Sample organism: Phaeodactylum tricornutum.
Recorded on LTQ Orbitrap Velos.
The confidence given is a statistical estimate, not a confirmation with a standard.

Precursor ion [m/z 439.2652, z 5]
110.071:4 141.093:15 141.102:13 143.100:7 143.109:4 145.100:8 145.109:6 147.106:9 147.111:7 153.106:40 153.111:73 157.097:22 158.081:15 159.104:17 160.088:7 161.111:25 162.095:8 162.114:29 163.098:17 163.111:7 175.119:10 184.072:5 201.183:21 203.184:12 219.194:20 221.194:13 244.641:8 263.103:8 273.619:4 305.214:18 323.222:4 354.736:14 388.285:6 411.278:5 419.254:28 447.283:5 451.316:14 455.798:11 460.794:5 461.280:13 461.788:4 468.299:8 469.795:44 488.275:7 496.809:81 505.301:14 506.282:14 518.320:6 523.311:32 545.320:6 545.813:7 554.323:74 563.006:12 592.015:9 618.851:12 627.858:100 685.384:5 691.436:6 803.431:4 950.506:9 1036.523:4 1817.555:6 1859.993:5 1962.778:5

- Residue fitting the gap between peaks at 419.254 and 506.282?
  Subtraction gives 87.028, which matches the residue mass of serine (S) (87.032).

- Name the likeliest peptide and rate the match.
  - [+304.2054]-NSK[+304.2054]FDGNITK[+304.2054]R (confidence 99%)

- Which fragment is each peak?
  y1 175.12, internal FD 263.10, intact tag 305.21, y3(2+) 354.74, y4(2+) 411.28, b1 419.25, b3-H2O(2+) 460.79, b3-NH3(2+) 461.28, b3-NH3(2+)+i 461.79, y5(2+) 468.30, b3(2+) 469.80, b2-H2O 488.28, y6(2+) 496.81, b2 506.28, y7-H2O(2+) 545.32, y7-NH3(2+) 545.81, y7(2+) 554.32, y9(3+) 563.01, y10(3+) 592.02, y8-H2O(2+) 618.85, y8(2+) 627.86, y3-NH3 691.44

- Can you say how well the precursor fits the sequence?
  The mass error is +2.5 ppm, as the calculated m/z is 439.2641.

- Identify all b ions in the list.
  b1, b2 and b3.

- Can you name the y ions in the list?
  y1, y3, y4, y5, y6, y7, y8, y9 and y10.